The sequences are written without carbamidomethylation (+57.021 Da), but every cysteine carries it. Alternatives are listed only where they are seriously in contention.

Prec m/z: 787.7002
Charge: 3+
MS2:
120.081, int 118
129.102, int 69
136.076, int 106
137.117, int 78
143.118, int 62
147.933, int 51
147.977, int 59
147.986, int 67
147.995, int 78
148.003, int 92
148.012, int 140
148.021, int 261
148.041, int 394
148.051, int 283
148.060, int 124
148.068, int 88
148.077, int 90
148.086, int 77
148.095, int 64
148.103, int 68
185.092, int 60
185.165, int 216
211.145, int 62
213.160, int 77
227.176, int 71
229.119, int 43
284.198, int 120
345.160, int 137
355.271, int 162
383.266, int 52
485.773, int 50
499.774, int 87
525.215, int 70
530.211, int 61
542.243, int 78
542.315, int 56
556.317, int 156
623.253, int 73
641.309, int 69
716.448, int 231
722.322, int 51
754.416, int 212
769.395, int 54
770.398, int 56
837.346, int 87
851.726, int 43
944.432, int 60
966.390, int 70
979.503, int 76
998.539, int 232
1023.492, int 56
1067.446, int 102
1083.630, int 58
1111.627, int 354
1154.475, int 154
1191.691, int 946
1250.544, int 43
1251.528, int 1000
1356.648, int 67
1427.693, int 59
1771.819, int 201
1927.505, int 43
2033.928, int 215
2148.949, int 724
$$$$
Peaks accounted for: none made
Interpretation: unassigned
Observed mass: 2360.079 Da

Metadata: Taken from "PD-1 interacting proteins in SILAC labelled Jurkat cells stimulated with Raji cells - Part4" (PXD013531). Derived from Homo sapiens. Conditions of this sample: strain: Jurkat T cells with heavy-labelled Raji B cells; material: PD-1-OST affinity-purified complexes from cell lysate; extract: Strep-Tactin affinity purification. The digest was prepared with trypsin. Data were collected on Orbitrap Fusion Lumos. Peaks come from MaxQuant's processed lists, in which most multiply charged fragments are given as 1+.